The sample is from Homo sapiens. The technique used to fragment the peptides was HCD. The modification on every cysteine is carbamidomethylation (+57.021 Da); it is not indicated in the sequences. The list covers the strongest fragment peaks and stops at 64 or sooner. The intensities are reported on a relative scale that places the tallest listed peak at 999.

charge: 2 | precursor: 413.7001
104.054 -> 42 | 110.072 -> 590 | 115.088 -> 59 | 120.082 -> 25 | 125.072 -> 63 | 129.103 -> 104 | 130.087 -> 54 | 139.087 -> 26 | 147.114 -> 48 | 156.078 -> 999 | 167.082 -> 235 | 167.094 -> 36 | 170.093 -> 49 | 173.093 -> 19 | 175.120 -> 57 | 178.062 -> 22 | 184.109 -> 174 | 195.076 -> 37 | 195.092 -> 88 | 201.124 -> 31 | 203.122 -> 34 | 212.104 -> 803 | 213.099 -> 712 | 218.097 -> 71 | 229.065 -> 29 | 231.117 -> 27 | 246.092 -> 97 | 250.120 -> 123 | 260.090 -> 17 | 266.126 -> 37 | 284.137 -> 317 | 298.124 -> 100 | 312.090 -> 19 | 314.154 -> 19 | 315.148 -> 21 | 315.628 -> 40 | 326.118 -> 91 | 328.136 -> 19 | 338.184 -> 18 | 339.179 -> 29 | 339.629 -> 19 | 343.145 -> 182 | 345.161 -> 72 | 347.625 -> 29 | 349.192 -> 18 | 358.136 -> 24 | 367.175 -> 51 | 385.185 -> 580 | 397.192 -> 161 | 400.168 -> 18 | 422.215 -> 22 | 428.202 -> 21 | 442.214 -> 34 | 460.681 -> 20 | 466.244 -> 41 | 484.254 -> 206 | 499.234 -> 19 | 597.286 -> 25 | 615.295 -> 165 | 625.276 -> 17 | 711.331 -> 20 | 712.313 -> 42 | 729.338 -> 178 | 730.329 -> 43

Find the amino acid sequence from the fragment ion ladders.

Given a precursor m/z of 413.7001 and a charge of 2+, the neutral mass equals 825.386 Da.

y ladder, starting at 19.018 for water plus a proton, read from the C-terminus:
y1 156.078: +137.060 = H
y2 213.099: +57.021 = G
y3 284.137: +71.038 = A
y4 385.185: +101.048 = T
y5 484.254: +99.069 = V
y6 615.295: +131.041 = M
y7 729.338: +114.043 = N
From the last y ion up to MH+: 97.05 = P

b ladder as read from the N-terminus, with a proton (1.007) as the base:
b2 212.104: +211.097 = possibly N + P (order not shown)
b3 343.145: +131.041 = M
b4 442.214: +99.069 = V

The peptide PNMVTAGH is the match, with a theoretical mass of 825.380 Da.

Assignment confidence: 99%
Fragment assignments: 156.078 is y1, 213.099 is y2, 284.137 is y3, 385.185 is y4, 484.254 is y5, 615.295 is y6, 729.338 is y7, 212.104 is b2, 343.145 is b3, 442.214 is b4, 266.126 is y3-H2O, 367.175 is y4-H2O, 466.244 is y5-H2O, 597.286 is y6-H2O, 711.331 is y7-H2O, 712.313 is y7-NH3, 195.076 is b2-NH3, 326.118 is b3-NH3, 184.109 is a2, 315.148 is a3, 173.093 is TA internal, 201.124 is VT internal, 203.122 is MV-CO internal, 218.097 is NM-CO internal, 231.117 is MV internal, 246.092 is NM internal, 345.161 is NMV internal, 104.054 is immonium M, 110.072 is immonium H